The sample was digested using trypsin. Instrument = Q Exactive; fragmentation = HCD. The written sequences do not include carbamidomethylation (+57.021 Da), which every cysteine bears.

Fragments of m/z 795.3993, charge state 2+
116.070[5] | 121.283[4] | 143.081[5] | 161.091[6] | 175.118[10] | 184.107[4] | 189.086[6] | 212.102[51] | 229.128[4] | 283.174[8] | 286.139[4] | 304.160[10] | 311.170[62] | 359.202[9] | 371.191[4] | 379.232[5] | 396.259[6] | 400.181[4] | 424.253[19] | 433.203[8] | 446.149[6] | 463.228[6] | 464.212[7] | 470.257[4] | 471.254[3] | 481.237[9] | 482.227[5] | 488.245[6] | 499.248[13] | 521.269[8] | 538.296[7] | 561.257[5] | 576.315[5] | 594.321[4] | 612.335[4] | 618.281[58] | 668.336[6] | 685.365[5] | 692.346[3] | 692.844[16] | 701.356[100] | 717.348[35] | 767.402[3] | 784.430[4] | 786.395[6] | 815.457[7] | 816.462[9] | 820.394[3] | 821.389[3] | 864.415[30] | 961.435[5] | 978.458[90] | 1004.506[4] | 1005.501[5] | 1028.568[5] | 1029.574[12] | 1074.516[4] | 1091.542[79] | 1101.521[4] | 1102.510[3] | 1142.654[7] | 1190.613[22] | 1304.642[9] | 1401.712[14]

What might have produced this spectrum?
STPNVINFVGQEER (99%)

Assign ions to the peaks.
ion	m/z
y12²⁺	701.356
y8	978.458
y9	1091.542
int(PNV)	311.170
y5	618.281
int(PN)	212.102
y6	717.348
y7	864.415
y10	1190.613
int(PNVI)	424.253
y12-NH3²⁺	692.844
y12	1401.712
b5	499.248
y1	175.118
y2	304.160
y11	1304.642
b5-H2O	481.237
y3	433.203
int(PNVIN)	538.296
p-H2O²⁺	786.395
a2	161.091
b2	189.086
y4	561.257
y8-NH3	961.435
b5-NH3	482.227
int(PNVINF)	685.365
b3	286.139
b6	612.335
b4	400.181
b6-H2O	594.321
int(PN-CO)	184.107
y9-NH3	1074.516
a5	471.254
y12-H2O²⁺	692.346

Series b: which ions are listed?
b2, b3, b4, b5 and b6.